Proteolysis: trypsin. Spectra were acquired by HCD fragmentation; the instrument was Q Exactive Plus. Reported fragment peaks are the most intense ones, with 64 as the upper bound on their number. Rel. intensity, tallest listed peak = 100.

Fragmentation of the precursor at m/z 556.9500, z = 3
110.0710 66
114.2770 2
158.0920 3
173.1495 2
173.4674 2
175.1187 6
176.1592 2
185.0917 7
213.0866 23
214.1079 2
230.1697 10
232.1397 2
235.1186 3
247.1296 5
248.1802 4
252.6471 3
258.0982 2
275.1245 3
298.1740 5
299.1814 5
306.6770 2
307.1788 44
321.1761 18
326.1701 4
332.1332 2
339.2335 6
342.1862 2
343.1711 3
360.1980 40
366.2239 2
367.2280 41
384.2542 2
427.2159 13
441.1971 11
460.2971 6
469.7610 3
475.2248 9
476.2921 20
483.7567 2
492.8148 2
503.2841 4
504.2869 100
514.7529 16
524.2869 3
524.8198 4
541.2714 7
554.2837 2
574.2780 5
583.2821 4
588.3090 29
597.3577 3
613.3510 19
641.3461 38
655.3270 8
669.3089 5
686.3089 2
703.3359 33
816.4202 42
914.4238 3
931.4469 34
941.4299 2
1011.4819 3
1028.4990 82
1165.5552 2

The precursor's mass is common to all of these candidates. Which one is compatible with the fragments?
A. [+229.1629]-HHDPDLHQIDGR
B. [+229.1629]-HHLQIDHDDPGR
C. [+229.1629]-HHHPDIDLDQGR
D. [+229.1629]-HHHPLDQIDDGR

Option: C; peptide: [+229.1629]-HHHPDIDLDQGR.

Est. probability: 0.99
What each peak is:
m/z 110.0710: Imm-H
m/z 158.0920: y1-NH3
m/z 175.1187: y1
m/z 185.0917: int. PD-CO
m/z 213.0866: int. PD
m/z 230.1697: cleaved tag
m/z 232.1397: y2
m/z 235.1186: int. HP
m/z 247.1296: int. HH-CO
m/z 252.6471: b2^2+
m/z 275.1245: int. HH
m/z 321.1761: b3^2+
m/z 326.1701: int. PDI
m/z 339.2335: a1
m/z 342.1862: y3-H2O
m/z 343.1711: y3-NH3
m/z 360.1980: y3
m/z 367.2280: b1
m/z 427.2159: b5^2+
m/z 441.1971: int. PDID
m/z 475.2248: y4
m/z 476.2921: a2
m/z 483.7567: b6^2+
m/z 504.2869: b2
m/z 514.7529: y9^2+
m/z 541.2714: b7^2+
m/z 554.2837: int. PDIDL
m/z 574.2780: y10-H2O^2+
m/z 583.2821: y10^2+
m/z 588.3090: y5
m/z 613.3510: a3
m/z 641.3461: b3
m/z 655.3270: b9^2+
m/z 669.3089: int. PDIDLD
m/z 686.3089: y6-NH3
m/z 703.3359: y6
m/z 816.4202: y7
m/z 914.4238: y8-NH3
m/z 931.4469: y8
m/z 1028.4990: y9
m/z 1165.5552: y10